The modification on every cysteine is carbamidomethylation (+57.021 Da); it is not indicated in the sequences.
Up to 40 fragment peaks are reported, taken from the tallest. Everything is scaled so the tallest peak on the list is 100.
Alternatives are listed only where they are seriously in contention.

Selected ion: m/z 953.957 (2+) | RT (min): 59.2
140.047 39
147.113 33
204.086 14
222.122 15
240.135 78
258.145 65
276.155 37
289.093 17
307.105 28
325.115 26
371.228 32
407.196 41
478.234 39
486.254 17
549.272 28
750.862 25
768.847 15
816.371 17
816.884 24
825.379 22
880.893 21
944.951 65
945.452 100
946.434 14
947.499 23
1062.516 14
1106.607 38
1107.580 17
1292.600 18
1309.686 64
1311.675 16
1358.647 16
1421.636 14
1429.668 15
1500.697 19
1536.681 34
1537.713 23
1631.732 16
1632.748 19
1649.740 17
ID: EKIDETEDRELAAMEK
Match probability: 0.99
Formula: C78H131N21O32S | Share of listed intensity explained: 73% | Cleavages seen: 11 of 15 | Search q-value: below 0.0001 | Order not shown by the fragments: E1-K2, T6-E7, R9-L11
Fragment annotation:
140.047 39 ?
147.113 33 y1+
204.086 14 ?
222.122 15 ?
240.135 78 b2-H2O+
258.145 65 b2+
276.155 37 y2+
289.093 17 ?
307.105 28 ?
325.115 26 ?
371.228 32 b3+
407.196 41 y3+
478.234 39 y4+
486.254 17 b4+
549.272 28 y5+
750.862 25 b13++
768.847 15 y13++
816.371 17 b14++
816.884 24 y14-NH3++
825.379 22 y14++
880.893 21 b15++
944.951 65 precursor-H2O++
945.452 100 precursor-NH3++
946.434 14 ?
947.499 23 y8+
1062.516 14 y9+
1106.607 38 ?
1107.580 17 ?
1292.600 18 y11+
1309.686 64 ?
1311.675 16 ?
1358.647 16 b11+
1421.636 14 y12+
1429.668 15 b12+
1500.697 19 b13+
1536.681 34 y13+
1537.713 23 ?
1631.732 16 b14+
1632.748 19 y14-NH3+
1649.740 17 y14+

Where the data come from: The sample was taken from Nematostella vectensis. The proteins underwent trypsin digestion. The peptide ions were fragmented by HCD; the mass spectrometer was Q Exactive.